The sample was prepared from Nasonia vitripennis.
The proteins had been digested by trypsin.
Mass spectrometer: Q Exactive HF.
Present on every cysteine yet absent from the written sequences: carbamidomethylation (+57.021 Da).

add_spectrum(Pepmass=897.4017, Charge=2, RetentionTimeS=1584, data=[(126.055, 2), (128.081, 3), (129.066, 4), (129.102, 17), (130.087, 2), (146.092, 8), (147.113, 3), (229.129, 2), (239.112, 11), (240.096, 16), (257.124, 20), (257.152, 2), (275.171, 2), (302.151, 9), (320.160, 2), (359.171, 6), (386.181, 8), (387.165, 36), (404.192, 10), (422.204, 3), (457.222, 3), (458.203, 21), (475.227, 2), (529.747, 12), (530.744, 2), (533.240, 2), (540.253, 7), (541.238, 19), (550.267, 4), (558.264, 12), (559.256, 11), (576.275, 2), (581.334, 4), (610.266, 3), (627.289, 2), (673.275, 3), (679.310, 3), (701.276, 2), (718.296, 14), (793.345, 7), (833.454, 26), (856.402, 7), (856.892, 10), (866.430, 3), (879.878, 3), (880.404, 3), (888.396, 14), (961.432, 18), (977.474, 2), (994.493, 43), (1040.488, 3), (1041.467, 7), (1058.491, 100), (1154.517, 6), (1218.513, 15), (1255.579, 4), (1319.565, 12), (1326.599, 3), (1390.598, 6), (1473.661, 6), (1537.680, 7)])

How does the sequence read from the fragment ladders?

With m/z 897.4017 and charge 2+, the precursor has a neutral mass of 1792.789 Da.

y series, reading in from the C-terminus, initial value water plus a proton (19.018):
y1 147.113: +128.095 = K
y2 275.171: +128.058 = Q
y3 422.204: +147.033 = M(+15.99)
y4 550.267: +128.063 = Q
y5 679.310: +129.043 = E
y6 793.345: +114.035 = N
y8 961.432: +168.087 = maybe A + P; order not shown
y9 1058.491: +97.059 = P
y10 1218.513: +160.022 = C(+57.02)
y11 1319.565: +101.052 = T
y12 1390.598: +71.033 = A
y13 1537.680: +147.082 = F
Between the last y ion and the whole peptide (MH+): 256.12 = tentatively Q + Q

b ladder, read from the N-terminal end, beginning with a proton (1.007):
b2 257.124: +256.117 = tentatively Q + Q
b3 404.192: +147.068 = F
b4 475.227: +71.035 = A
b5 576.275: +101.048 = T

That gives [256.117 Da]FATCP[168.087 Da]NEQM[+15.9949]QK; these steps do not settle the rest.

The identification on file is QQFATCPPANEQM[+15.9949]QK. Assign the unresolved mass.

The gap of 256.117 is QQ, calculated 256.117.
The gap of 168.087 is PA, calculated 168.090.
Its calculated mass is 1792.787 Da, and the precursor gives 1792.789.

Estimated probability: 99%
Identified fragments: 147.113 (y(1)) | 275.171 (y(2)) | 422.204 (y(3)) | 550.267 (y(4)) | 679.310 (y(5)) | 793.345 (y(6)) | 961.432 (y(8)) | 1058.491 (y(9)) | 529.747 (y(9)(2+)) | 1218.513 (y(10)) | 1319.565 (y(11)) | 1390.598 (y(12)) | 1537.680 (y(13)) | 257.124 (b(2)) | 404.192 (b(3)) | 475.227 (b(4)) | 576.275 (b(5)) | 129.102 (y(1)-H2O) | 130.087 (y(1)-NH3) | 533.240 (y(4)-NH3) | 994.493 (y(9)-CH4SO) | 1040.488 (y(9)-H2O) | 1041.467 (y(9)-NH3) | 1154.517 (y(10)-CH4SO) | 1326.599 (y(12)-CH4SO) | 239.112 (b(2)-H2O) | 240.096 (b(2)-NH3) | 386.181 (b(3)-H2O) | 387.165 (b(3)-NH3) | 457.222 (b(4)-H2O) | 458.203 (b(4)-NH3) | 558.264 (b(5)-H2O) | 559.256 (b(5)-NH3) | 718.296 (b(6)-H2O) | 229.129 (a(2)) | 888.396 (p-H2O(2+)) | 302.151 (int FAT-H2O) | 320.160 (int FAT)